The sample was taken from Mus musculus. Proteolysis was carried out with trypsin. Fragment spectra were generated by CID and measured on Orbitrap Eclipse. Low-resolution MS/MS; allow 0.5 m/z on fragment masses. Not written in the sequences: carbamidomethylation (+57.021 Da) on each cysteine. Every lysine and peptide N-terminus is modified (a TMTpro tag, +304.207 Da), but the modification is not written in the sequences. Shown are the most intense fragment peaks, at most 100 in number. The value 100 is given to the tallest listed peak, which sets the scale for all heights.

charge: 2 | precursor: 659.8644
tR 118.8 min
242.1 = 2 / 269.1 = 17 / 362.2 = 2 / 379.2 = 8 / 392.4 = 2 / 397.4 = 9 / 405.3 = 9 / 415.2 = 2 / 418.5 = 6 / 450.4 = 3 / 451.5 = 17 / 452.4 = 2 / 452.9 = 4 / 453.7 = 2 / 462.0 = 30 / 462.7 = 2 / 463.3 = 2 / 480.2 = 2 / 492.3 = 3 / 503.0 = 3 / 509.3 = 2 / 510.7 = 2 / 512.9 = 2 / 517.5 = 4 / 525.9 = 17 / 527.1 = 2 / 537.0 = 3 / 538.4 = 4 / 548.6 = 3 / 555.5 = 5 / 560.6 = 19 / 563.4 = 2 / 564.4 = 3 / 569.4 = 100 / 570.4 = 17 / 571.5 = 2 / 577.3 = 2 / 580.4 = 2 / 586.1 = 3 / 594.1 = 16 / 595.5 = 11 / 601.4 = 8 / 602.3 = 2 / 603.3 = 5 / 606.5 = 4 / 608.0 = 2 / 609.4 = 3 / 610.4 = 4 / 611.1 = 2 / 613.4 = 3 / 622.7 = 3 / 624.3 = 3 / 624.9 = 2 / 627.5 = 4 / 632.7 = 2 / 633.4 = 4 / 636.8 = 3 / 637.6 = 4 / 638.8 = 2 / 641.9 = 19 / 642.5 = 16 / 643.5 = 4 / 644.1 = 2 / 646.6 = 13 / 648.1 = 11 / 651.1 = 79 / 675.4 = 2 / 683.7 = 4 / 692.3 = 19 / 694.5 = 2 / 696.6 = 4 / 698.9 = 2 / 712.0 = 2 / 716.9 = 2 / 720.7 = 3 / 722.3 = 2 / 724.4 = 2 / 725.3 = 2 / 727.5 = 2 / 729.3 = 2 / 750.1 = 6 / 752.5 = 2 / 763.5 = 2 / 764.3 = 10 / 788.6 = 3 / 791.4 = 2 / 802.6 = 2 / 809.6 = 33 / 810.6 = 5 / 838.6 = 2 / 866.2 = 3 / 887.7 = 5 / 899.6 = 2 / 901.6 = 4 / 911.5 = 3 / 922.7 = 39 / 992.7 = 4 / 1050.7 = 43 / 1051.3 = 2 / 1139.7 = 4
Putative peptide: IVEYLQSY
Estimated confidence: 0.98
Calculated monoisotopic mass: 1317.7141 Da | Precursor error: +0.1 ppm | Intensity explained: 34% | Bonds covered: 6 of 7 | Source protein: Sarcoplasmic/endoplasmic reticulum calcium ATPase 1 (Atp2a1, Q8R429) | Location: 687-694 | Organism: Mus musculus | Precursor neutral mass: 1317.714 Da | Stretches of unproven order: S7-Y8
Fragment matches: 269.1 y2 | 397.4 y3 | 802.6 y6 | 901.6 y7 | 418.5 b1 | 517.5 b2 | 646.6 b3 | 809.6 b4 | 922.7 b5 | 1050.7 b6 | 379.2 y3-H2O | 492.3 y4-H2O | 651.1 precursor-H2O^2+ | 810.6 b4 isotope